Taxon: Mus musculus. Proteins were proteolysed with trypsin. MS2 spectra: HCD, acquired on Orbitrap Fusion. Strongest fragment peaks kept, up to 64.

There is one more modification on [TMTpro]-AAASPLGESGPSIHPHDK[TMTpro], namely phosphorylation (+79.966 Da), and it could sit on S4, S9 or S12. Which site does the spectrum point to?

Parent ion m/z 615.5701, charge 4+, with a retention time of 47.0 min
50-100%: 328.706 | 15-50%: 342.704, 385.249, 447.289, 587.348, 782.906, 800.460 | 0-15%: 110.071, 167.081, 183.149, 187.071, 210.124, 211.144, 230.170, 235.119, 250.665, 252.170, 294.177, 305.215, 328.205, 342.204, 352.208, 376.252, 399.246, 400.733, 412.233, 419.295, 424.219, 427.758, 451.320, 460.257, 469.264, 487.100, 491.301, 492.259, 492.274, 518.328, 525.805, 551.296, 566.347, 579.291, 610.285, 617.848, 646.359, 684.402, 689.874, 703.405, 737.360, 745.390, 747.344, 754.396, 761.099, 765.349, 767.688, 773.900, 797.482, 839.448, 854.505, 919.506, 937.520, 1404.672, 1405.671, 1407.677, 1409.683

Putting the modification on S4 matches y10 2+ at 689.874, y11 2+ at 754.396 and y12 2+ at 782.906; putting it on S9 does not. y9 2+ at 646.359, y10 2+ at 689.874 and y12 2+ at 782.906 can be matched with the modification on S4, but not with it on S12. Modified at S4: [TMTpro]-AAAS[Phospho]PLGESGPSIHPHDK[TMTpro].

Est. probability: 0.99
Matched peaks: 451.320: y1 +K[TMTpro], 566.347: y2 +D, 703.405: y3 +H, 352.208: y3 2+, 800.460: y4 +P, 400.733: y4 2+, 937.520: y5 +H, 469.264: y5 2+, 525.805: y6 2+ +I, 617.848: y8 2+ +PS, 412.233: y8 3+, 646.359: y9 2+ +G, 689.874: y10 2+ +S, 754.396: y11 2+ +E, 782.906: y12 2+ +G, 839.448: y13 2+ +L, 376.252: b1 +[TMTpro]-A, 447.289: b2 +A, 518.328: b3 +A, 919.506: y5-H2O, 745.390: y11-H2O 2+, 773.900: y12-H2O 2+, 587.348: b4-H3PO4, 684.402: b5-H3PO4, 797.482: b6-H3PO4, 854.505: b7-H3PO4, 419.295: a2, 183.149: PL-CO internal, 187.071: GE internal, 211.144: PL internal, 235.119: HP internal, 110.071: immonium H, 305.215: cleaved tag